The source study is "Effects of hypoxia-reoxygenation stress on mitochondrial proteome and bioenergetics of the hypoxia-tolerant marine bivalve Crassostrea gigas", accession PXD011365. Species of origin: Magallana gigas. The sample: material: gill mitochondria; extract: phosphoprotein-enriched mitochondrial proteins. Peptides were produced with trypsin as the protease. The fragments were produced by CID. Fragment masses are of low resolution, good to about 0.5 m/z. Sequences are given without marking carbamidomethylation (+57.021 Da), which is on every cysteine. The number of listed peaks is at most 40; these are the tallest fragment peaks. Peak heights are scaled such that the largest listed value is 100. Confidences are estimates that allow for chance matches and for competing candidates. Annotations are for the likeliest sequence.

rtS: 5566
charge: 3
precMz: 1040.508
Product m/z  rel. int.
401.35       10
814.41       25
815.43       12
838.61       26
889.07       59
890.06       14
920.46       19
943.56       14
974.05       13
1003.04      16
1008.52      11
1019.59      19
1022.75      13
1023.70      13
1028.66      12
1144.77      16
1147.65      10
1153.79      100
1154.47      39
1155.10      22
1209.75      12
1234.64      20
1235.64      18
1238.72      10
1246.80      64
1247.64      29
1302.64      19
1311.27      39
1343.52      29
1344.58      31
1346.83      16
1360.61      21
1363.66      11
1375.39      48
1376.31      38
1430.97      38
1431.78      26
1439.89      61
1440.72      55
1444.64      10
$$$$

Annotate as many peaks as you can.
401.35 -> y3; 920.46 -> y7; 1019.59 -> y8; 1147.65 -> y9; 1234.64 -> y10; 1363.66 -> y11; 838.61 -> y14²⁺; 889.07 -> y15²⁺; 1153.79 -> y20²⁺; 1246.80 -> y22²⁺; 1311.27 -> y23²⁺; 1346.83 -> y24²⁺; 1375.39 -> y25²⁺; 1439.89 -> y26²⁺; 814.41 -> b8; 1343.52 -> b13; 1444.64 -> b14; 943.56 -> b18²⁺; 1360.61 -> b25²⁺; 1144.77 -> y20-H2O²⁺; 815.43 -> b8 isotope; 1235.64 -> y10 isotope; 1344.58 -> b13 isotope

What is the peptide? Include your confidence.
LKEGAEGEPTSEDTPSKESQVQFEDLLR
How sure: almost certain

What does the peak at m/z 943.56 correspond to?
m/z 943.56 is identified as b18²⁺, representing the first 18 residues (LKEGAEGEPTSEDTPSKE), charge 2+.